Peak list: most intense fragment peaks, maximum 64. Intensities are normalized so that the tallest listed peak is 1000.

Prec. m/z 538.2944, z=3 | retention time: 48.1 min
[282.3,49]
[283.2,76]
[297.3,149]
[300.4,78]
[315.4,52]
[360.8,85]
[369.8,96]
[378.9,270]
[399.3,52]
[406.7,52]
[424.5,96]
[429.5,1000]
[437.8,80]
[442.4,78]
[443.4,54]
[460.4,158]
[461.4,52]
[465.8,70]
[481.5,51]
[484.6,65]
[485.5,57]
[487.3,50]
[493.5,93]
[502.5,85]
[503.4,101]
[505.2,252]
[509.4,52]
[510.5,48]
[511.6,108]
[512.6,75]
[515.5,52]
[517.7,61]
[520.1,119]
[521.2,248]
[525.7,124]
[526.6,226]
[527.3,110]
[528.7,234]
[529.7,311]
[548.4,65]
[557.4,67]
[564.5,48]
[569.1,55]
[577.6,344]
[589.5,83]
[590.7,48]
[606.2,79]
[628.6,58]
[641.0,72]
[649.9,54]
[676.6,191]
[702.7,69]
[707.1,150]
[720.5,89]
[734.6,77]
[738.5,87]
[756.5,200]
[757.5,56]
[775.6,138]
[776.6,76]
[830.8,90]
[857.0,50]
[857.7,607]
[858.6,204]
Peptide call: LSSTAPAQPGQLFAPK - probable, 90%
Modified residues: none; Formula: C73H117N19O22; Theoretical neutral mass: 1611.8621 Da; Bonds covered: 6 of 15; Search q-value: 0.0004; Protein: Myotubularin-related protein 5 (Sbf1, Q6ZPE2); Location: 116-131; Observed mass: 1611.861 Da; Order not shown by the fragments: L1-S2, S3-A5, P6-A7, P9-Q11, L12-F13, A14-K16
Peaks accounted for: 315.4 (y3), 857.7 (y8), 429.5 (y8 2+), 493.5 (y9 2+), 577.6 (y11 2+), 707.1 (y14 2+), 460.4 (b5), 756.5 (b8), 378.9 (b8 2+), 520.1 (b11 2+), 297.3 (y3-H2O), 442.4 (b5-H2O), 738.5 (b8-H2O), 369.8 (b8-H2O 2+), 676.6 (b14-H2O 2+), 461.4 (b5 M+1), 757.5 (b8 M+1), 858.6 (y8 M+1)

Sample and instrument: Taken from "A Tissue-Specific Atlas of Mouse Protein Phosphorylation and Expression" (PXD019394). The biological material was derived from Mus musculus. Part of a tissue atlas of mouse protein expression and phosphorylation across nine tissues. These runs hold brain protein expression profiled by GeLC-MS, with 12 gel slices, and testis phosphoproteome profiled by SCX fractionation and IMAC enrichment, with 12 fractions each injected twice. The sample: run type: fraction series; material: brain; extract: whole proteome, in-gel tryptic digest; fraction: 3. Protease used: trypsin. Instrument and fragmentation method: LTQ Orbitrap, CID. Fragments were measured at unit resolution, so match them within 0.5 m/z.